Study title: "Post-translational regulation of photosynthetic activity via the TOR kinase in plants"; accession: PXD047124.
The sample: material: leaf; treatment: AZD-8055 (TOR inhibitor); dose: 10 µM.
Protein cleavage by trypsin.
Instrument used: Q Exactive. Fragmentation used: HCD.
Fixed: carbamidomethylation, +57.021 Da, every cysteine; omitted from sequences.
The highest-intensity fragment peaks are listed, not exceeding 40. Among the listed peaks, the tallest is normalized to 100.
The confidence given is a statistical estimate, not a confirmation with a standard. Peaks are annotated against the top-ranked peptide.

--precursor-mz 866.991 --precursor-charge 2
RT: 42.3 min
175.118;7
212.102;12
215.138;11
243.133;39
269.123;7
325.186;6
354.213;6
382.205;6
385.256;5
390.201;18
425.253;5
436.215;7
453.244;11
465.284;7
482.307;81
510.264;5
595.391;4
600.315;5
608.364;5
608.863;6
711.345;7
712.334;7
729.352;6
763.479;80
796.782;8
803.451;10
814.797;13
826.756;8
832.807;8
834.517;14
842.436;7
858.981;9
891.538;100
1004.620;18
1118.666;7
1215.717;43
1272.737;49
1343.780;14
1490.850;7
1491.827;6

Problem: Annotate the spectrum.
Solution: 175.118 [y1], 385.256 [y3], 482.307 [y4], 595.391 [y5], 763.479 [y7], 834.517 [y8], 891.538 [y9], 1004.620 [y10], 1118.666 [y11], 1215.717 [y12], 608.364 [y12²⁺], 1272.737 [y13], 1343.780 [y14], 1490.850 [y15], 243.133 [b2], 390.201 [b3], 729.352 [b7], 842.436 [b8], 465.284 [y4-NH3], 711.345 [b7-H2O], 712.334 [b7-NH3], 215.138 [a2], 212.102 [int(PN)], 269.123 [int(GPN)], 325.186 [int(PNI)], 382.205 [int(GPNI)], 453.244 [int(PNIGA)], 608.863 [y12²⁺ 13C]

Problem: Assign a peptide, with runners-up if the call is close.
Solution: IEFAGPNIGAPALPPIR
How sure: confident
Other contenders: none

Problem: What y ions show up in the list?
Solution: y1, y3, y4, y5, y7, y8, y9, y10, y11, y12, y13, y14 and y15.

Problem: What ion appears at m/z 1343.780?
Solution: mz=1343.780; ion=y14; description=the last 14 residues (AGPNIGAPALPPIR), charge 1+

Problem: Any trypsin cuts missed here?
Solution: None were missed.

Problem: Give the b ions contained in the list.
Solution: b2, b3, b7 and b8.